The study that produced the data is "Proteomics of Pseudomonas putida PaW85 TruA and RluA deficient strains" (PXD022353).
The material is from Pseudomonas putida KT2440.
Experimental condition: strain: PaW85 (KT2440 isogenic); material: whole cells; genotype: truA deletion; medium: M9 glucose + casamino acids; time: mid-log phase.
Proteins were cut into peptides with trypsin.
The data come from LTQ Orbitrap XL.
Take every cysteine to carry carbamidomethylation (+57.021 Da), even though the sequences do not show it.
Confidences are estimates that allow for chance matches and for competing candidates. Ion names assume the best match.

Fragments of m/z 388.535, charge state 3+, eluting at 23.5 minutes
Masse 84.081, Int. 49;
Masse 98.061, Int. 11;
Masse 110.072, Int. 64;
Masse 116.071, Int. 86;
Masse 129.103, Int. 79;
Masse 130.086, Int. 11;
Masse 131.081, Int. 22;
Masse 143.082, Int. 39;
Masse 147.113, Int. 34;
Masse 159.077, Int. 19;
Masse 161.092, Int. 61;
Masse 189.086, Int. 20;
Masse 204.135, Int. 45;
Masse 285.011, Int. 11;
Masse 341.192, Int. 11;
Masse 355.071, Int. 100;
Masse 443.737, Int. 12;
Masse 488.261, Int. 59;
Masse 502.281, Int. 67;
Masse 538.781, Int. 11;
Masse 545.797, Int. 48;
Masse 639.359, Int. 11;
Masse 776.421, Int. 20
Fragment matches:
ion	m/z
y1 +K	147.113
y2 +G	204.135
y3 +H	341.192
y6 +NAL	639.359
y7 +H	776.421
y9²⁺ +AQ	488.261
y10²⁺ +T	538.781
b2 +ST	189.086
y1-H2O	129.103
y1-NH3	130.086
a2	161.092
imm(K-NH3)	84.081
imm(H)	110.072
Candidate peptides:
- STAQHNALHGK	secure
Molecular formula: C48H78N18O16; Share of listed intensity explained: 53%; Taxon: Pseudomonas putida; Observed mass: 1162.583 Da; Stretches of unproven order: A3-Q4, N6-L8